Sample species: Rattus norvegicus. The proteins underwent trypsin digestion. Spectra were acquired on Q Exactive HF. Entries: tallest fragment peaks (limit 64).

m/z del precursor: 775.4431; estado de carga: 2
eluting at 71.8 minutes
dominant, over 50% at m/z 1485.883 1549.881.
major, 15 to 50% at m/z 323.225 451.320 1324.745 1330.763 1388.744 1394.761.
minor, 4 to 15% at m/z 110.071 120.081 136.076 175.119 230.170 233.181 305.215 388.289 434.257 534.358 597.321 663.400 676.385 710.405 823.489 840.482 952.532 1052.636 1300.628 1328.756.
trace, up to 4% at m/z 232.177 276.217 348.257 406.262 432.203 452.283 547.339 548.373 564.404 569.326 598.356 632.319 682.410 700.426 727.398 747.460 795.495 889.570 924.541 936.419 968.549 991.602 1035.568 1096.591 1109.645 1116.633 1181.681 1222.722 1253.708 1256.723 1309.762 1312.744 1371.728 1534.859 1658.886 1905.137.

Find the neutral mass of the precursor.
(m/z − 1.00728) × 2 = 1548.872 Da.

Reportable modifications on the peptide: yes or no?
Yes (a TMTpro tag on the N-terminus, oxidation on M6 and a TMTpro tag on K7).

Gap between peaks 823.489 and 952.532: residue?
The spacing comes out at 129.043. That corresponds to glutamate (E), residue mass 129.043.

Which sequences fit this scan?
[TMTpro]-EYLLEM[Oxidation]K[TMTpro], firm

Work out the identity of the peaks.
451.320 y1 | 598.356 y2 | 727.398 y3 | 840.482 y4 | 1116.633 y6 | 434.257 b1 | 597.321 b2 | 710.405 b3 | 823.489 b4 | 952.532 b5 | 534.358 y2-64 | 663.400 y3-64 | 889.570 y5-64 | 1052.636 y6-64 | 1035.568 b6-64 | 406.262 a1 | 569.326 a2 | 682.410 a3 | 795.495 a4 | 924.541 a5 | 1549.881 prec | 136.076 immonium Y | 305.215 intact tag